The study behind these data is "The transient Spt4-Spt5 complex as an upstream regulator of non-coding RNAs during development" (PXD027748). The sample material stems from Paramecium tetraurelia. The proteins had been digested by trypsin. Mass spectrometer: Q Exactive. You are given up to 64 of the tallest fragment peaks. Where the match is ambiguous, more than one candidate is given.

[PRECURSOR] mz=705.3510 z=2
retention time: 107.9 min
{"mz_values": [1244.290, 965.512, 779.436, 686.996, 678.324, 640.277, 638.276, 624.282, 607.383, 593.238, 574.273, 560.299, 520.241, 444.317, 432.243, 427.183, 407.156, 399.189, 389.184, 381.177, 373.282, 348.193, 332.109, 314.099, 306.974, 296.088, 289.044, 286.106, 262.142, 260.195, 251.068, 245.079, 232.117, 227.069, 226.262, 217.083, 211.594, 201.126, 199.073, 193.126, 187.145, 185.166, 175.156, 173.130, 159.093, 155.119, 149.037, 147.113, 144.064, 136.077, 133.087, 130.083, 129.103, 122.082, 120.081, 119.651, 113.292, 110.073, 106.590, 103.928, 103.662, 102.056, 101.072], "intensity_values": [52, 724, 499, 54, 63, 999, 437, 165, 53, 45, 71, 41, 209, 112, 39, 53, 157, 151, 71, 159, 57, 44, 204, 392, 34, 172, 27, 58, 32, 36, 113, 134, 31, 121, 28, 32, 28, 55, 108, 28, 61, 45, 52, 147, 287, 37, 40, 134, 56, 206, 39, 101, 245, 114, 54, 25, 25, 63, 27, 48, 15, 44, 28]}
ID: EDSIWGDYAIIK - uncertain; or EDSIWGDYALIK - uncertain
Observed mass: 1408.687 Da
Marked peaks, assuming the first: 102.056 a1; 129.103 y1-H2O; 136.077 Y immonium; 147.113 y1; 159.093 W immonium; 217.083 a2; 227.069 b2-H2O; 245.079 b2; 260.195 y2; 314.099 b3-H2O; 332.109 b3; 348.193 internal YAI; 373.282 y3; 407.156 internal GDYA; 427.183 b4-H2O; 444.317 y4; 607.383 y5; 779.436 y7; 965.512 y8